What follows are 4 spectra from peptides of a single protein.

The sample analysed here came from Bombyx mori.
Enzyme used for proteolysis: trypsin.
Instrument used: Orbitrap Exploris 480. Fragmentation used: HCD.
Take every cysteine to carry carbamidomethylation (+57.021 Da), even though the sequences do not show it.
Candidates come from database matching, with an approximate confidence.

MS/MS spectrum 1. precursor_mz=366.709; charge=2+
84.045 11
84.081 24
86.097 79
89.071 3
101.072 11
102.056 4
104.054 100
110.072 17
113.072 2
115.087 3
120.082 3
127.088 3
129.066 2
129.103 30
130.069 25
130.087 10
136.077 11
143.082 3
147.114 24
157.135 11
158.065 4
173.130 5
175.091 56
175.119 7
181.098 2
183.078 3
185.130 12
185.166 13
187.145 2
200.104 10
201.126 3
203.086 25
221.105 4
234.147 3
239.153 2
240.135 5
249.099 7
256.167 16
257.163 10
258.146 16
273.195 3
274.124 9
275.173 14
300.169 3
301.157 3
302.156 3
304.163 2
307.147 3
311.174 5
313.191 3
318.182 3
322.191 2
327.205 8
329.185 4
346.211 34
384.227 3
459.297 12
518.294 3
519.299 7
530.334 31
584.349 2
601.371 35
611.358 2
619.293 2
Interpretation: MAAIAQK
Conf.: 0.99
Fragment matches:
| m/z | ion |
|---|---|
| 84.045 | Q-NH3 immonium |
| 84.081 | K-NH3 immonium |
| 86.097 | L/I immonium |
| 101.072 | Q immonium |
| 104.054 | M immonium |
| 115.087 | internal-AA-CO |
| 129.103 | y1-H2O+ |
| 130.087 | y1-NH3+ |
| 143.082 | internal-AA |
| 147.114 | y1+ |
| 157.135 | internal-AI-CO |
| 175.091 | a2+ |
| 185.130 | internal-AI |
| 200.104 | internal-AQ |
| 203.086 | b2+ |
| 256.167 | internal-AAI |
| 257.163 | y2-H2O+ |
| 258.146 | y2-NH3+ |
| 274.124 | b3+ |
| 275.173 | y2+ |
| 313.191 | internal-IAQ |
| 327.205 | internal-AAIA |
| 329.185 | y3-NH3+ |
| 346.211 | y3+ |
| 384.227 | internal-AIAQ |
| 459.297 | y4+ |
| 530.334 | y5+ |
| 584.349 | y6-NH3+ |
| 601.371 | y6+ |

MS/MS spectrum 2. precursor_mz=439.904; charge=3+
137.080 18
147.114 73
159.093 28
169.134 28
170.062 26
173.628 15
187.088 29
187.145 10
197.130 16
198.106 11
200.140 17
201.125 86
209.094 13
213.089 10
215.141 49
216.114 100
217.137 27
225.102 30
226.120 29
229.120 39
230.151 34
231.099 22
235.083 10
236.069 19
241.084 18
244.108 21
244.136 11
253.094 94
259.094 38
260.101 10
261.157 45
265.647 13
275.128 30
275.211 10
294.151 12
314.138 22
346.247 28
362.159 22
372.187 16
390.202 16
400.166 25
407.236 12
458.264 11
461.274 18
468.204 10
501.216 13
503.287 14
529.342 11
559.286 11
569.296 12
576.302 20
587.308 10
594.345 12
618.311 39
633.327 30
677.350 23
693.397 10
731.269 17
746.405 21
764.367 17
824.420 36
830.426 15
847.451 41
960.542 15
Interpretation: VEEITKDIENK
Conf.: 0.99
Fragment matches:
| m/z | ion |
|---|---|
| 147.114 | y1+ |
| 187.088 | y3-NH3++ |
| 201.125 | a2+ |
| 229.120 | b2+ |
| 261.157 | y2+ |
| 372.187 | y3-H2O+ |
| 390.202 | y3+ |
| 458.264 | internal-ITKD |
| 503.287 | y4+ |
| 618.311 | y5+ |
| 746.405 | y6+ |
| 830.426 | y7-NH3+ |
| 847.451 | y7+ |
| 960.542 | y8+ |

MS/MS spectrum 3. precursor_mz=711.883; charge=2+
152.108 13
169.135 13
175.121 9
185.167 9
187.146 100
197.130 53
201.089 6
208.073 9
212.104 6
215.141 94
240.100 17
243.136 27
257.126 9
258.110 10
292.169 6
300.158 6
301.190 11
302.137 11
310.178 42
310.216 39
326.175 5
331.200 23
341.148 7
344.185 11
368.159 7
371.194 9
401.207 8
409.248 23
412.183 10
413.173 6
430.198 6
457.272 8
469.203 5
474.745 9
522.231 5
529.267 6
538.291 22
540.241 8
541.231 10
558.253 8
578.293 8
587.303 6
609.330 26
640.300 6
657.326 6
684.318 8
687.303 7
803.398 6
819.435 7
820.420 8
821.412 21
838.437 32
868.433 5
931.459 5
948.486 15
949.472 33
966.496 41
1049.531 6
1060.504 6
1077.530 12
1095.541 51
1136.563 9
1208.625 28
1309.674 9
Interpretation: LTLEQQTAEVYK
Conf.: 0.99
Fragment matches:
| m/z | ion |
|---|---|
| 187.146 | a2+ |
| 197.130 | b2-H2O+ |
| 201.089 | internal-AE |
| 215.141 | b2+ |
| 240.100 | internal-EQ-H2O |
| 243.136 | internal-LE |
| 257.126 | internal-QQ |
| 258.110 | internal-EQ |
| 292.169 | y2-H2O+ |
| 300.158 | internal-AEV |
| 302.137 | internal-TAE |
| 310.178 | y2+ |
| 310.216 | b3-H2O+ |
| 326.175 | internal-TLE-H2O |
| 344.185 | internal-TLE |
| 371.194 | internal-LEQ |
| 401.207 | internal-TAEV |
| 409.248 | y3+ |
| 430.198 | internal-QTAE |
| 457.272 | b4+ |
| 474.745 | y8-H2O++ |
| 538.291 | y4+ |
| 609.330 | y5+ |
| 820.420 | y7-H2O+ |
| 821.412 | y7-NH3+ |
| 838.437 | y7+ |
| 948.486 | y8-H2O+ |
| 949.472 | y8-NH3+ |
| 966.496 | y8+ |
| 1077.530 | y9-H2O+ |
| 1095.541 | y9+ |
| 1208.625 | y10+ |
| 1309.674 | y11+ |

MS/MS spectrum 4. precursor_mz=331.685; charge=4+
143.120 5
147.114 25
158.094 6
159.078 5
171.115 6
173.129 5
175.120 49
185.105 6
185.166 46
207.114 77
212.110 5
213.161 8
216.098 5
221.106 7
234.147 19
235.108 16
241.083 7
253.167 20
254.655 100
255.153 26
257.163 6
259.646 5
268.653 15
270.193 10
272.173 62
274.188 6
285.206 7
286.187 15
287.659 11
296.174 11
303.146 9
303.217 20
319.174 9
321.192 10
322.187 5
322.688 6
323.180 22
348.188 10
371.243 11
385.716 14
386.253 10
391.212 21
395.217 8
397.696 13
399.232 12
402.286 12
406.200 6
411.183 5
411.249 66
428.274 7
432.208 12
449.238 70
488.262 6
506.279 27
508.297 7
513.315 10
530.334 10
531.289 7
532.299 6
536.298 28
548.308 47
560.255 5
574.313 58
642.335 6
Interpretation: LREHEEQVRK
Conf.: 0.99
Fragment matches:
| m/z | ion |
|---|---|
| 147.114 | y1+ |
| 253.167 | b2-NH3+ |
| 257.163 | y4-NH3++ |
| 259.646 | b4-H2O++ |
| 268.653 | b4++ |
| 270.193 | b2+ |
| 285.206 | y2-H2O+ |
| 286.187 | y2-NH3+ |
| 303.217 | y2+ |
| 321.192 | y5-H2O++ |
| 371.243 | a3+ |
| 385.716 | y6-H2O++ |
| 397.696 | b6++ |
| 399.232 | b3+ |
| 402.286 | y3+ |
| 513.315 | y4-NH3+ |
| 536.298 | b4+ |

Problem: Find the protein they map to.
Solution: Stathmin (692907, A0A8R2C7C4).

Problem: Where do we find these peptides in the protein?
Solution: MAAIAQK (113-119), LTLEQQTAEVYK (179-190), LREHEEQVRK (214-223), VEEITKDIENK (279-289).

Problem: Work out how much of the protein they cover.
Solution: The sequence coverage is 40 of 335 residues, equal to 12%.